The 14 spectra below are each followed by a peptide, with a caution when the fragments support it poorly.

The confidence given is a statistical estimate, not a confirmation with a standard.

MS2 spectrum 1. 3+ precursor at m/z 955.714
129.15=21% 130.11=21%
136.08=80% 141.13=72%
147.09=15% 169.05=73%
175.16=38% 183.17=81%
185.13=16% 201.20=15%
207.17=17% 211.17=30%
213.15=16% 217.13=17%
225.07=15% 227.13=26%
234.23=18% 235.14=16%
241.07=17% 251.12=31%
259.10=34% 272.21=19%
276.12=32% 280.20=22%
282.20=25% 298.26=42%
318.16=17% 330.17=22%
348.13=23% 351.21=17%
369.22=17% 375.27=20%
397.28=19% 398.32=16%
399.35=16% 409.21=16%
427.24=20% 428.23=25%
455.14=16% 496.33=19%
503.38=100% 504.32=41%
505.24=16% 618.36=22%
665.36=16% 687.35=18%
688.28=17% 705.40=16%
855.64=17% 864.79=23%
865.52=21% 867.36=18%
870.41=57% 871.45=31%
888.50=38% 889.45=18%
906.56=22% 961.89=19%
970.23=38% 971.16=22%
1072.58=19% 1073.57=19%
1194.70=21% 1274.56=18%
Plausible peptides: unidentified

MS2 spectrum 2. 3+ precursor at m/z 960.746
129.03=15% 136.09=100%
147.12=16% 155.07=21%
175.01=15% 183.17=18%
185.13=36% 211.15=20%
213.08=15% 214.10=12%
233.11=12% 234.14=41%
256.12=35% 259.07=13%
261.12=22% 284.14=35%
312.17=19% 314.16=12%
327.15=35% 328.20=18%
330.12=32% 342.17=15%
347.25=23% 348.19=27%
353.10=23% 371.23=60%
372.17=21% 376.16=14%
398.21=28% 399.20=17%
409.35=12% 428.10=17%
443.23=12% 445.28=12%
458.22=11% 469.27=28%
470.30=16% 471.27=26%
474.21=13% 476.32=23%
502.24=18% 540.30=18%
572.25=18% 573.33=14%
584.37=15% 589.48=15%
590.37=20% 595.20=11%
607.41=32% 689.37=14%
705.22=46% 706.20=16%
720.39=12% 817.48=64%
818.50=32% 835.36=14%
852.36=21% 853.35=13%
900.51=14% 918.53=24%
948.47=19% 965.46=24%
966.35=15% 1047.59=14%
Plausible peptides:
1) DPYSGNAFLPGESSS(+79.97)DEETPLMELSK (35%)
2) DPYSGNAFLPGES(+79.97)SSDEETPLMELSK (30%)
3) DPYSGNAFLPGESS(+79.97)SDEETPLMELSK (30%)
Same sequence; the site is what is uncertain.
Taxon: Mus musculus
Interpreted peaks, taking the likeliest candidate:
147.12  y1
234.14  y2
347.25  y3
476.32  y4
607.41  y5
720.39  y6
817.48  y7
409.35  y7^2+
918.53  y8
1047.59  y9
213.08  b2
376.16  b3
705.22  b7
852.36  b8
965.46  b9
900.51  y8-H2O
502.24  b5-H2O
835.36  b8-NH3
948.47  b9-NH3
185.13  a2
348.19  a3
136.09  immonium Y
706.20  b7 isotope
818.50  y7 isotope
853.35  b8 isotope
966.35  b9 isotope

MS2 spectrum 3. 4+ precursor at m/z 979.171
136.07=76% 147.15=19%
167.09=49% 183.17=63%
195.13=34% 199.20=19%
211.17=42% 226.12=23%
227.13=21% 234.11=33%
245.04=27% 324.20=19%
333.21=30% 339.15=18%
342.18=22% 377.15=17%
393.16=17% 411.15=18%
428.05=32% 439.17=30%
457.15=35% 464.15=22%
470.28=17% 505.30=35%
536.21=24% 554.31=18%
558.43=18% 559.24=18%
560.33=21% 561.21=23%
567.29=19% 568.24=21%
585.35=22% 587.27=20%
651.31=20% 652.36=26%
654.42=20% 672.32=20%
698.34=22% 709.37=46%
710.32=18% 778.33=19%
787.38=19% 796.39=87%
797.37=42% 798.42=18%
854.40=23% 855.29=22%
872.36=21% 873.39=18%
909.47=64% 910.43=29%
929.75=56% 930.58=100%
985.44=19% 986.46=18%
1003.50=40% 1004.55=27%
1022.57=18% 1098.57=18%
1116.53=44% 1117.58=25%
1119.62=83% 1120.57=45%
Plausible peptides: no reliable match

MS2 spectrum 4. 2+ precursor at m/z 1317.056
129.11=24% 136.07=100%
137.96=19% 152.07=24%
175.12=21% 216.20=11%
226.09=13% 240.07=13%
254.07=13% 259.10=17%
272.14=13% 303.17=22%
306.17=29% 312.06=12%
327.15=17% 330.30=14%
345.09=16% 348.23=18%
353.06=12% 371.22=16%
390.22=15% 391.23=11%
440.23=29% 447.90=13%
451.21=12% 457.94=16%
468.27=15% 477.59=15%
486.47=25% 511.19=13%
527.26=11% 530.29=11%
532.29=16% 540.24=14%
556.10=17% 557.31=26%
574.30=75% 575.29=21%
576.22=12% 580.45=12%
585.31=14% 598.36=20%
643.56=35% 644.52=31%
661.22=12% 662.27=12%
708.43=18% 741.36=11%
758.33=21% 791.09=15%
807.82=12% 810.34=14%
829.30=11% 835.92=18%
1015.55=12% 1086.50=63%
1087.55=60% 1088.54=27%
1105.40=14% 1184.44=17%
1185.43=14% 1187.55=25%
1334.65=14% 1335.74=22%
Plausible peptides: none found

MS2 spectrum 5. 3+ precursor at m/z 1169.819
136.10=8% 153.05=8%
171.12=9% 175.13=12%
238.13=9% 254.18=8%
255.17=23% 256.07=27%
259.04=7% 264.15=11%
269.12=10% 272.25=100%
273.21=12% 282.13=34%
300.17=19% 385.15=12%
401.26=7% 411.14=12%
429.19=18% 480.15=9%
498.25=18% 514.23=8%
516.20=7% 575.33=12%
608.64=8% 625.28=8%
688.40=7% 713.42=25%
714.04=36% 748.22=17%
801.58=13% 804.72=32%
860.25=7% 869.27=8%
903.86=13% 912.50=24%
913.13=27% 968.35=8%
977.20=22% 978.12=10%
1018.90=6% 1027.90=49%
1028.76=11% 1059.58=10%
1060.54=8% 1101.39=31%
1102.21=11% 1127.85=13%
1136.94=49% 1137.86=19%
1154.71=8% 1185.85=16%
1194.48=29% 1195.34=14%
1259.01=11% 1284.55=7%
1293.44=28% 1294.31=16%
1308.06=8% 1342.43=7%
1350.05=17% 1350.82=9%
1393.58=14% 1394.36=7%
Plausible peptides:
1) ST(+79.97)EESLS(+79.97)EDAFTESELS(+79.97)PIREELLSSEPR (50%)
2) S(+79.97)TEESLS(+79.97)EDAFTESELS(+79.97)PIREELLSSEPR (25%)
3) ST(+79.97)EES(+79.97)LSEDAFTESELS(+79.97)PIREELLSSEPR (10%)
4) STEES(+79.97)LS(+79.97)EDAFTESELS(+79.97)PIREELLSSEPR (5%)
Same sequence; the site is what is uncertain.
Taxon: Mus musculus
Interpreted peaks, taking the likeliest candidate:
175.13  y1
272.25  y2
401.26  y3
575.33  y5
688.40  y6
801.58  y7
1059.58  y9
713.42  y12^2+
1185.85  y20^2+
1308.06  y22^2+
269.12  b2
254.18  y2-H2O
255.17  y2-NH3
804.72  y14-H3PO4^2+
869.27  y15-H3PO4^2+
977.20  y17-H3PO4^2+
1027.90  y18-H3PO4^2+
1101.39  y19-H3PO4^2+
1342.43  y23-H3PO4^2+
171.12  b2-H3PO4
300.17  b3-H3PO4
429.19  b4-H3PO4
516.20  b5-H3PO4
912.50  y8-H2O or y16-H3PO4^2+

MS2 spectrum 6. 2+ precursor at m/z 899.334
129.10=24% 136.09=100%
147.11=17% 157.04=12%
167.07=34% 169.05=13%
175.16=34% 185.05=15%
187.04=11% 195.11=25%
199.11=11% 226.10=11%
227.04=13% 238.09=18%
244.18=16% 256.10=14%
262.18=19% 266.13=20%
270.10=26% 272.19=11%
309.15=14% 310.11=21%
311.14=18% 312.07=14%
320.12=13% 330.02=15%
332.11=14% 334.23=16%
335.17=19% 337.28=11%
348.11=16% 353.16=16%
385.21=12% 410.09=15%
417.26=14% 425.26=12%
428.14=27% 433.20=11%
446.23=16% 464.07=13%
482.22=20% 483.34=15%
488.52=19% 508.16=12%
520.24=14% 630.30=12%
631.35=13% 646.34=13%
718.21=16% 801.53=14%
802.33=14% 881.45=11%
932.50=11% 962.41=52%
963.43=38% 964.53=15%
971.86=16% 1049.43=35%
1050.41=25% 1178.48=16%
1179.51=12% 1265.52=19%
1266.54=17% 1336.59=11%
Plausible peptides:
1) VS(+79.97)PASESPFS(+79.97)EEESR (70%)
2) VS(+79.97)PASESPFSEEES(+79.97)R (15%)
3) VS(+79.97)PASES(+79.97)PFSEEESR (5%)
4) VSPAS(+79.97)ESPFS(+79.97)EEESR (5%)
Same sequence; the site is what is uncertain.
Taxon: Mus musculus
Interpreted peaks, taking the likeliest candidate:
175.16  y1
262.18  y2
520.24  y4
157.04  y1-H2O
244.18  y2-H2O
631.35  y5-H2O
962.41  y8-H3PO4
1049.43  y9-H3PO4
1178.48  y10-H3PO4
1265.52  y11-H3PO4
1336.59  y12-H3PO4
169.05  b2-H3PO4
266.13  b3-H3PO4
337.28  b4-H3PO4
417.26  b4-H2O
718.21  y6-H3PO4 or y12^2+
1050.41  y9-H3PO4 isotope
1179.51  y10-H3PO4 isotope
1266.54  y11-H3PO4 isotope

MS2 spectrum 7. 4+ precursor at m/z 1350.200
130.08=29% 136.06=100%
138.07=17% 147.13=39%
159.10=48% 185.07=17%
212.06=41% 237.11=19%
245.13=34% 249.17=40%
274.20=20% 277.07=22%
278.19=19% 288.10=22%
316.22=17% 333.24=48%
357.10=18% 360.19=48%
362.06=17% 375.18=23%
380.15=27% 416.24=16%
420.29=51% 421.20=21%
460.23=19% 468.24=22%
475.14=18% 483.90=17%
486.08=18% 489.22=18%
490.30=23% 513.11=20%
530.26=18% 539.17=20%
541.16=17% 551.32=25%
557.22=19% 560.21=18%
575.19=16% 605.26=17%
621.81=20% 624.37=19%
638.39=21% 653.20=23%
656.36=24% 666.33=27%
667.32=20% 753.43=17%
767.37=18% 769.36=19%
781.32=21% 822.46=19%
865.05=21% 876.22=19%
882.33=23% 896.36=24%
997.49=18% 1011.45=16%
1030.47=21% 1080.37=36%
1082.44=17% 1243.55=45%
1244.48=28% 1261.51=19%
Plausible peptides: no peptide assigned

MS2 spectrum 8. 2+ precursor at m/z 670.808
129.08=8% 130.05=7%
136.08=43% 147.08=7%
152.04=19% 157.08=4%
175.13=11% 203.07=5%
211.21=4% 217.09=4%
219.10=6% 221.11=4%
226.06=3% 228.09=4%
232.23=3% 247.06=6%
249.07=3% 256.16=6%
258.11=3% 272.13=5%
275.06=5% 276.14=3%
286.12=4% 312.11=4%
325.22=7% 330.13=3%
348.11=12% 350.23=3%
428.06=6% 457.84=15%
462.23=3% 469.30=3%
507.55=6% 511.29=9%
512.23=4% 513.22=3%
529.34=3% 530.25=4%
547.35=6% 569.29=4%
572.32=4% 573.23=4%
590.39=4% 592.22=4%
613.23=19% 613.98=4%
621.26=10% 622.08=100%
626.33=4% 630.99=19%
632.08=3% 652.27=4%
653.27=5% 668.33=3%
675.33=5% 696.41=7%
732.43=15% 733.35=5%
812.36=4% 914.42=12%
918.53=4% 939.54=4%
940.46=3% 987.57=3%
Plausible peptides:
1) RVS(+79.97)ADGQPFQR (99%)
Formula: C53H86N19O20P
Explained intensity: 39%
Bonds covered: 6 of 10
Taxon: Mus musculus
Residues whose order the peaks leave open: R1-V2, A4-D5, P8-Q10
Interpreted peaks:
175.13  y1
547.35  y4
675.33  y5
732.43  y6
918.53  y8
256.16  b2
529.34  y4-H2O
530.25  y4-NH3
987.57  y9-H3PO4
325.22  b3-H3PO4
511.29  b5-H3PO4
592.22  b5-NH3
696.41  b7-H3PO4
129.08  a1
622.08  parent-H3PO4^2+
512.23  b5-H3PO4 isotope
733.35  y6 isotope

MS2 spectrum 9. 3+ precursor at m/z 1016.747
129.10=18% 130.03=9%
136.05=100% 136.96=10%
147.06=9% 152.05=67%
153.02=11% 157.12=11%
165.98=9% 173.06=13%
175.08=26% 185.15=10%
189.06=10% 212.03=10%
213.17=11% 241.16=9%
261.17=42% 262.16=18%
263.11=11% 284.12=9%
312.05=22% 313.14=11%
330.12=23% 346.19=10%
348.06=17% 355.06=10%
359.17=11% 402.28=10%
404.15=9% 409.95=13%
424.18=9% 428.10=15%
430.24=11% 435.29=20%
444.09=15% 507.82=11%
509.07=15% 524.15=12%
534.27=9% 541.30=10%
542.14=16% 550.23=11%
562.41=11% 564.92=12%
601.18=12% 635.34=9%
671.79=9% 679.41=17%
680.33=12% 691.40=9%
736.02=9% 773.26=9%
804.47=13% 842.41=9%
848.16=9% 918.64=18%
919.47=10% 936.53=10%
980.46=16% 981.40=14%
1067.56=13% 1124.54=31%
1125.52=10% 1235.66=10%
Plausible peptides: none found

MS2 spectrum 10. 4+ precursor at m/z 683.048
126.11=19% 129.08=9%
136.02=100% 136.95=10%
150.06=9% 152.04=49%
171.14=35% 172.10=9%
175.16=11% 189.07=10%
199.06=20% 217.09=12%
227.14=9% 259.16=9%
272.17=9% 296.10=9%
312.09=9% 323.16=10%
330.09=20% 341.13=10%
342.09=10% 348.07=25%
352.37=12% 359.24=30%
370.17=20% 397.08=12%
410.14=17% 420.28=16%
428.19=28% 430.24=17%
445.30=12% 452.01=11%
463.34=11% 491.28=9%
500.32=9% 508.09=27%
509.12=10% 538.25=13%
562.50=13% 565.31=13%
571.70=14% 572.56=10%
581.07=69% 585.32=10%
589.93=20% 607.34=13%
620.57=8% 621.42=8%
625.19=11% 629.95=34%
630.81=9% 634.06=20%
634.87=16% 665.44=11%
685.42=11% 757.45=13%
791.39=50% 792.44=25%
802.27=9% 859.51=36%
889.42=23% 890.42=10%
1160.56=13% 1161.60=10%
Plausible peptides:
1) VVNGPASPSESTSEEPGSQPEHS(+79.97)PSR (95%)
Formula: C108H170N33O48P
Explained intensity: 38%
Bonds covered: 9 of 25
Taxon: Mus musculus
Residues whose order the peaks leave open: N3-G4, P5-A6, P8-T12, S13-E15, P16-Q19, P20-S23, P24-S25
Interpreted peaks:
175.16  y1
359.24  y3
889.42  y7
445.30  y7^2+
629.95  y11^2+
802.27  y14^2+
199.06  b2
370.17  b4
538.25  b6
625.19  b7
341.13  y3-H2O
428.19  y4-H3PO4
565.31  y5-H3PO4
1160.56  y11-H3PO4
296.10  b3-NH3
171.14  a2
581.07  y11-H3PO4^2+ or y10^2+
607.34  b13^2+ or b7-H2O
791.39  y7-H3PO4 or b9-H2O
890.42  y7 isotope

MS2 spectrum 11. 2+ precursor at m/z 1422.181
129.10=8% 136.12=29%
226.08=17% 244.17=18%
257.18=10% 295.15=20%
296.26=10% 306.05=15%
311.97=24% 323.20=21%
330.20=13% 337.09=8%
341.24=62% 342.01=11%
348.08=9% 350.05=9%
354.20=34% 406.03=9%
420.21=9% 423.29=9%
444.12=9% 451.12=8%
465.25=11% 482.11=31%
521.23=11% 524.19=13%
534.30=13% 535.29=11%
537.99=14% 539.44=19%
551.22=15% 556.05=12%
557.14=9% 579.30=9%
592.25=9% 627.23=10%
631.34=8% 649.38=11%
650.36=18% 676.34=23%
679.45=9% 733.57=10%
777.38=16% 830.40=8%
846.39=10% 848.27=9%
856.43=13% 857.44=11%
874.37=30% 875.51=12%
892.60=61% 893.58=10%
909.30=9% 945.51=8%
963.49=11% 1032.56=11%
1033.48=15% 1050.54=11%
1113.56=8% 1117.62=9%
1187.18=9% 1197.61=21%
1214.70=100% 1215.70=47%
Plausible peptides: no peptide assigned

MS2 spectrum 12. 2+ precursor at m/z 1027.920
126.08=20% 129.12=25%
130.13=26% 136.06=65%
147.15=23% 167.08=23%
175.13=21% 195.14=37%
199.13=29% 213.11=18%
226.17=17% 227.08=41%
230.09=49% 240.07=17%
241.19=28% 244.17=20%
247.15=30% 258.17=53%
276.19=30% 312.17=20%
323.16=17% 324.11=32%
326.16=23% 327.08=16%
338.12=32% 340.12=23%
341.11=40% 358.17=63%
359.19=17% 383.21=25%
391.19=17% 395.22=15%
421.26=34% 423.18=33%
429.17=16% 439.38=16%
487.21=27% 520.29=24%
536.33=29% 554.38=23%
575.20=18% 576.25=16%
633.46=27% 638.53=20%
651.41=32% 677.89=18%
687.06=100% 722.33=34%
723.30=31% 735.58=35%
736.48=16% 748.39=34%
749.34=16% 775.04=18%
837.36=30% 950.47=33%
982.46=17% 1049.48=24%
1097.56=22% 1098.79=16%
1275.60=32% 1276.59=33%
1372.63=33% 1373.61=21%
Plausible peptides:
1) NDQEPPPEVLDFS(+79.97)DDEK with an M+1 precursor (99%)
Formula: C84H125N20O38P
Explained intensity: 39%
Bonds covered: 7 of 16
Taxon: Mus musculus
Residues whose order the peaks leave open: N1-D2, E8-D14
Interpreted peaks:
147.15  y1
276.19  y2
391.19  y3
1276.59  y10
230.09  b2
358.17  b3
487.21  b4
129.12  y1-H2O
130.13  y1-NH3
575.20  y5-H3PO4
722.33  y6-H3PO4
837.36  y7-H3PO4
950.47  y8-H3PO4
1049.48  y9-H3PO4
1275.60  y11-H3PO4
1372.63  y12-H3PO4
213.11  b2-NH3
340.12  b3-H2O
341.11  b3-NH3
687.06  y12-H3PO4^2+ or y11^2+
359.19  b3 isotope

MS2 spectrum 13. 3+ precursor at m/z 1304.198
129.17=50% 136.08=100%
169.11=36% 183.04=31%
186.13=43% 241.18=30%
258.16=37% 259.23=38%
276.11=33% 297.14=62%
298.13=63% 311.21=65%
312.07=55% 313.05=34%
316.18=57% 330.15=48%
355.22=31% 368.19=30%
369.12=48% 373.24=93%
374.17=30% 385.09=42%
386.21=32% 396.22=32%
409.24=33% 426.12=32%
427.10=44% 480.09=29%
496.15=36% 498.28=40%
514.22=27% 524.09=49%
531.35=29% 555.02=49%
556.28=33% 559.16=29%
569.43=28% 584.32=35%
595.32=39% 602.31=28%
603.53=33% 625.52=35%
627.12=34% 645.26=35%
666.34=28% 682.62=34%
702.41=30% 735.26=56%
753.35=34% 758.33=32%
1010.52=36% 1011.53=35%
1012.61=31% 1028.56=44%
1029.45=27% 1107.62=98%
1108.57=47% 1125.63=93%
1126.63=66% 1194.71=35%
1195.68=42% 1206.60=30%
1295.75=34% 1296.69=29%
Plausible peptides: unknown

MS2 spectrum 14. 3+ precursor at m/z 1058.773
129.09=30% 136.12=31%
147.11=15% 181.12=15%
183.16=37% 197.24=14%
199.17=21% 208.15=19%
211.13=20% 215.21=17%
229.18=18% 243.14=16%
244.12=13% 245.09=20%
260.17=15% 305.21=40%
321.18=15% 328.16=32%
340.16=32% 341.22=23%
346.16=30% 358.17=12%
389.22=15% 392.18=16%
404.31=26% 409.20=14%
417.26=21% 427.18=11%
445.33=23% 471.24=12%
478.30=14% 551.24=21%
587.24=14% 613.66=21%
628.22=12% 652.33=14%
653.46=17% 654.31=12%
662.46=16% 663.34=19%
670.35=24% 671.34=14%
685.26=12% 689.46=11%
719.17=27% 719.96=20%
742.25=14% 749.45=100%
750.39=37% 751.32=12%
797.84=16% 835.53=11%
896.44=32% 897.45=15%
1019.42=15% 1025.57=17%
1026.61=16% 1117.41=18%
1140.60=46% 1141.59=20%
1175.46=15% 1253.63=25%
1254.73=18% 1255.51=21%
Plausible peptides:
1) MKES(+79.97)ETFS(+79.97)DSS(+79.97)PIEIIDEFPTFVSAK (45%)
2) MKES(+79.97)ETFSDS(+79.97)S(+79.97)PIEIIDEFPTFVSAK (15%)
3) MKESETFS(+79.97)DS(+79.97)S(+79.97)PIEIIDEFPTFVSAK (10%)
4) MKES(+79.97)ETFS(+79.97)DS(+79.97)SPIEIIDEFPTFVSAK (10%)
Same sequence; the site is what is uncertain.
Interpreted peaks, taking the likeliest candidate:
147.11  y1
305.21  y3
404.31  y4
551.24  y5
652.33  y6
749.45  y7
896.44  y8
1025.57  y9
1140.60  y10
1253.63  y11
260.17  b2
389.22  b3
685.26  b5
129.09  y1-H2O
243.14  b2-NH3
587.24  b5-H3PO4
1117.41  b9-H3PO4
750.39  y7 isotope
897.45  y8 isotope
1141.59  y10 isotope
1254.73  y11 isotope

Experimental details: The sample analysed here came from Mus musculus. The instrument used was Orbitrap Fusion Lumos. Fragment masses are of low resolution, good to about 0.5 m/z.